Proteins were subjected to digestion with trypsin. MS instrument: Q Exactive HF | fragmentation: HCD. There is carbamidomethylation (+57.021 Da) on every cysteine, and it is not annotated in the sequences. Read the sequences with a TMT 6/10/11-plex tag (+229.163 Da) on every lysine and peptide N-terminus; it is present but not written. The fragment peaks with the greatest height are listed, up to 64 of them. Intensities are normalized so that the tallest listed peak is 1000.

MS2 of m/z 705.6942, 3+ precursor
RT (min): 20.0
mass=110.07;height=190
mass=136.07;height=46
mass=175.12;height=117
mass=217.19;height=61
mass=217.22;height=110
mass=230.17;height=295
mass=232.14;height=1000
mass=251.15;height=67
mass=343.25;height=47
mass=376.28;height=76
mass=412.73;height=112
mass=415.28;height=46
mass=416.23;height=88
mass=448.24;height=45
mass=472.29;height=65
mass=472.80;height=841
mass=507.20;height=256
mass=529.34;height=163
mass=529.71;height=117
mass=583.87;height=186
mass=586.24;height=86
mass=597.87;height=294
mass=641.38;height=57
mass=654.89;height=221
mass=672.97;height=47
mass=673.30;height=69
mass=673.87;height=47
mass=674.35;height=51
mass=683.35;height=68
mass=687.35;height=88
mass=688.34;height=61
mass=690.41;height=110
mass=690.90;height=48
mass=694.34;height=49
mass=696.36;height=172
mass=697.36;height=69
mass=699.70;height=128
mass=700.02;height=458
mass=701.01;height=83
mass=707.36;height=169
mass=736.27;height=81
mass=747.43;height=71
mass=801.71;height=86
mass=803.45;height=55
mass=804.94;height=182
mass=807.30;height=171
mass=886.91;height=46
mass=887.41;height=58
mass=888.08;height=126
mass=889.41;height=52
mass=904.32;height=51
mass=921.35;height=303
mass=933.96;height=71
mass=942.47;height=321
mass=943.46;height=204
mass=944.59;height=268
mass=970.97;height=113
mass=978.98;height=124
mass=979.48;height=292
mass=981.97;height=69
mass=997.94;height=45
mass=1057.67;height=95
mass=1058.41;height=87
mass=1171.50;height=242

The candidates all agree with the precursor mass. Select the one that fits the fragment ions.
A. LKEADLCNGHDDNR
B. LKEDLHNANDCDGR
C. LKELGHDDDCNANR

It's B: LKEDLHNANDCDGR. b and y ions matched to peaks: 5 for A, 23 for B and 5 for C.

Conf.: almost certain
Assigned peaks: Imm-H 110.07 | y1 175.12 | whole tag 230.17 | y2 232.14 | internal LH 251.15 | b1 343.25 | b3(2+) 415.28 | b4(2+) 472.80 | y4 507.20 | b5(2+) 529.34 | y9(2+) 529.71 | y10(2+) 586.24 | b6(2+) 597.87 | b7(2+) 654.89 | b8(2+) 690.41 | precursor-H2O(3+) 699.70 | precursor-NH3(3+) 700.02 | y6 736.27 | b9(2+) 747.43 | b10(2+) 804.94 | y7 807.30 | y13(2+) 886.91 | y13(2+) 13C 887.41 | y8-NH3 904.32 | y8 921.35 | b12-NH3(2+) 933.96 | b12(2+) 942.47 | b4 944.59 | b5 1057.67 | y9 1058.41 | y10 1171.50